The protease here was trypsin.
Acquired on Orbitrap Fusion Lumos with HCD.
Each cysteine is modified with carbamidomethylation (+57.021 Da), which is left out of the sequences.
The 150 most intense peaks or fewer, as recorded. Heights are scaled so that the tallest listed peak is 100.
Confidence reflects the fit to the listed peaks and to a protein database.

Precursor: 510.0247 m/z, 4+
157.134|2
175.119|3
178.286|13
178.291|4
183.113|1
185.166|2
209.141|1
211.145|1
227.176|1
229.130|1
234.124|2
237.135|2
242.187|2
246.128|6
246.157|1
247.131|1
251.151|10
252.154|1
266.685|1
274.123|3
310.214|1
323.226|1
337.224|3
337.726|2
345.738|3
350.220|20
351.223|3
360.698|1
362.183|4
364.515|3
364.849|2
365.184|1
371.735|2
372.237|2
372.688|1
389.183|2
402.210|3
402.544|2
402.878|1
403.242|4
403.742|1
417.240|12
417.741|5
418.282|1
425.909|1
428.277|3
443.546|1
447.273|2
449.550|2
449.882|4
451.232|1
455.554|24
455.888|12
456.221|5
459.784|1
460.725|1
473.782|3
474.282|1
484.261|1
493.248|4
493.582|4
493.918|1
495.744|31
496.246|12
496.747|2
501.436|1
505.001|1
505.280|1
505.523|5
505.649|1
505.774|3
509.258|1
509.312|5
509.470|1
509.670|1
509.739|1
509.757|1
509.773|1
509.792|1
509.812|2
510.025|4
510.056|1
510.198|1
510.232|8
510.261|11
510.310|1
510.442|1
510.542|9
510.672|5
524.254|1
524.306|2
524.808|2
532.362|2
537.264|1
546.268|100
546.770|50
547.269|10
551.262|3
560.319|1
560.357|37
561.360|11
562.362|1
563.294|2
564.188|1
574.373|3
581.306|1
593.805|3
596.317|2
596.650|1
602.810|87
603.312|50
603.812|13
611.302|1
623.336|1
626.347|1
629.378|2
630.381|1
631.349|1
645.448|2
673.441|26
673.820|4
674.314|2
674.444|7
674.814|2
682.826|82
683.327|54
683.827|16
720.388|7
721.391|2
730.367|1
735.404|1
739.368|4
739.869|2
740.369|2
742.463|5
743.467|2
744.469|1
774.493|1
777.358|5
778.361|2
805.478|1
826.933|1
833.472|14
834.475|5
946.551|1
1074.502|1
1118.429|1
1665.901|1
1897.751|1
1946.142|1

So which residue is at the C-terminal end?
R (arginine).

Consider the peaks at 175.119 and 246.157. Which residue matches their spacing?
The observed gap, 71.038, agrees with the residue mass of alanine (A), 71.037.

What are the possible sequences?
LHVPLICITGRPESSMAR
Est. probability: 99%

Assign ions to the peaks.
y10++ 546.268
y11++ 602.810
y12++ 682.826
y12++ isotope 683.327
y11++ isotope 603.312
y10++ isotope 546.770
b5+ 560.357
y9++ 495.744
b6+ 673.441
y12+++ 455.554
b3+ 350.220
y12++ 2nd isotope 683.827
b7+ 833.472
y11++ 2nd isotope 603.812
y9++ isotope 496.246
b7++ 417.240
y12+++ isotope 455.888
b5+ isotope 561.360
b2+ 251.151
y10++ 2nd isotope 547.269
b6+ isotope 674.444
internal-IC-CO 246.128
y7+ 777.358
y12+++ 2nd isotope 456.221
precursor-H2O++++ 505.523
b7++ isotope 417.741
b7+ isotope 834.475
y13+++ 493.248
y13+++ isotope 493.582
precursor++++ 510.025
y13++ 739.368
y12-H2O++ 673.820
y10+++ 364.515
y11+++ 402.210
b6++ 337.224
y1+ 175.119
y5+ 551.262
b3+ isotope 351.223
internal-IC 274.123
precursor-NH3++++ 505.774
y11-H2O++ 593.805
b8++ 473.782
internal-HV 237.135
b9++ isotope 524.808
a5+ 532.362
y10+++ isotope 364.849
a6+ 645.448
b9++ 524.306
y9++ 2nd isotope 496.747
b6++ isotope 337.726
y16+++ 596.317
y13++ isotope 739.869
y11+++ isotope 402.544
y15+++ 563.294
y13++ 2nd isotope 740.369
b4+ 447.273
y7+ isotope 778.361
y7++ 389.183
internal-VPL 310.214
internal-HV-CO 209.141
y13-H2O++ 730.367
internal-PL 211.145
y10-NH3+ 1074.502
y11+++ 2nd isotope 402.878
b2+ isotope 252.154
y16+++ isotope 596.650
a7+ 805.478
b8++ isotope 474.282
y10-H2O++ 537.264
internal-IC-CO isotope 247.131
y13+++ 2nd isotope 493.918
b8+ 946.551
y2-NH3+ 229.130
y2+ 246.157
internal-PLIC 484.261
y10+++ 2nd isotope 365.184
b5+ 2nd isotope 562.362
internal-LI 227.176
b13-NH3++ 735.404

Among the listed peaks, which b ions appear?
b2, b3, b4, b5, b6, b7, b8 and b9.

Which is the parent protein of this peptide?
Arabinose 5-phosphate isomerase KdsD (kdsD, P45395), residues 122 to 139.

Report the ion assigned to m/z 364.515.
Peak m/z 364.515 -> y10+++: the last 10 residues (TGRPESSMAR), charge 3+.

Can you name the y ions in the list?
y1, y2, y5, y7, y9, y10, y11, y12, y13, y15 and y16.